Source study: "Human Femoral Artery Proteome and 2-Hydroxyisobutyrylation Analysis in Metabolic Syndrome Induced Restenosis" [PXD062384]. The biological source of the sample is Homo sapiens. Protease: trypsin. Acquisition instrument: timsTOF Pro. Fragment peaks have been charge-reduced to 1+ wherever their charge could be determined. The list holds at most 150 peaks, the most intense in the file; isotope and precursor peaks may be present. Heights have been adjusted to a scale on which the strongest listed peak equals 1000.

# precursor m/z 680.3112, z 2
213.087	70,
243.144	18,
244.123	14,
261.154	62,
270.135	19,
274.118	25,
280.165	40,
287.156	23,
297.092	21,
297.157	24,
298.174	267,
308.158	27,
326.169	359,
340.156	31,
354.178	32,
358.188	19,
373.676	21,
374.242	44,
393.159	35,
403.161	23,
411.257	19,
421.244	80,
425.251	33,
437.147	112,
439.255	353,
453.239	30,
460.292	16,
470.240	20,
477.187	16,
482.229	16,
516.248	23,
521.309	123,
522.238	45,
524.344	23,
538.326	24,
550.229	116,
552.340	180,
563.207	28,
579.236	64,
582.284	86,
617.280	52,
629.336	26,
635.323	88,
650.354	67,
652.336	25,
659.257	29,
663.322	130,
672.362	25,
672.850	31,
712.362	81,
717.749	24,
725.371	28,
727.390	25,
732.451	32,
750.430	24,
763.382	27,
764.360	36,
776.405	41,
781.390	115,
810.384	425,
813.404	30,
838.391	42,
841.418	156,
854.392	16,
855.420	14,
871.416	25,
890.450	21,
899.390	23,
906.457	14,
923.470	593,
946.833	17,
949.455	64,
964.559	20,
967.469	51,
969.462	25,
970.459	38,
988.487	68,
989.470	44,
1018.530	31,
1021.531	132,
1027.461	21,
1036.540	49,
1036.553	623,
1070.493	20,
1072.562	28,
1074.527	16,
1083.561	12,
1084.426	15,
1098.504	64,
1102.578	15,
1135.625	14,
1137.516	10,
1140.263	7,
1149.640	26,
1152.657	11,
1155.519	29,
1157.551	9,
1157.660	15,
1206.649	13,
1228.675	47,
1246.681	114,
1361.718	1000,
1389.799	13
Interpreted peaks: 393.159: y3 +MGW, 579.236: y4 +W, 297.157: b3 +QAP, 354.178: b4 +G, 482.229: b5 +Q, 652.336: b7 +GL, 781.390: b8 +E, 967.469: b9 +W, 1098.504: b10 +M, 1155.519: b11 +G, 522.238: b6-NH3, 635.323: b7-NH3, 763.382: b8-H2O, 764.360: b8-NH3, 949.455: b9-H2O, 1137.516: b11-H2O
Best match: QAPGQGLEWMGW [highly likely, 90%]
Chemical formula: C62H86N16O17S | Explained intensity: 10% | Bonds covered: 8 of 11 | Cleavage: one end was not made by the enzyme